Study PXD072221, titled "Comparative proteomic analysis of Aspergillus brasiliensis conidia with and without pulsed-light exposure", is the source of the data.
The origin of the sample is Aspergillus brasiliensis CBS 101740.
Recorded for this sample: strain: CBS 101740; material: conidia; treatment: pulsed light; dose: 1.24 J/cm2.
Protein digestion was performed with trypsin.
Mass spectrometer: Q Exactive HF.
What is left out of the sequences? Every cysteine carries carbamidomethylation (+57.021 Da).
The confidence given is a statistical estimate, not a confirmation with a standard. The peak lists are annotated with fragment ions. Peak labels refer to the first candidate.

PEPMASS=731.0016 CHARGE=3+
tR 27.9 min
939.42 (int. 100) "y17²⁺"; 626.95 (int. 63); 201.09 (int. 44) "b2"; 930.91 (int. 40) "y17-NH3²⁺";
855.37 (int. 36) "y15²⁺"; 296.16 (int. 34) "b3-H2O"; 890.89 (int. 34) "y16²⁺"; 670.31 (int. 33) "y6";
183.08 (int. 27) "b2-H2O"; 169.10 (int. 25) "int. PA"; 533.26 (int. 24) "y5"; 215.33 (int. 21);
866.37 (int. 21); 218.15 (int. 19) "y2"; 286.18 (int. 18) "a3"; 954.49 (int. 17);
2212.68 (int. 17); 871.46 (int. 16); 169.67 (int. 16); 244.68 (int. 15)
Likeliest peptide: [Acetyl]-ASLPAGSCCYQGVKHEGEAK
Posterior probability: 90%
Next best: none close
Modified residues: acetylation on the N-terminus
Calculated monoisotopic mass: 2189.9834 Da
Mass error: -0.2 ppm
Explained intensity: 70%
Species: Aspergillus brasiliensis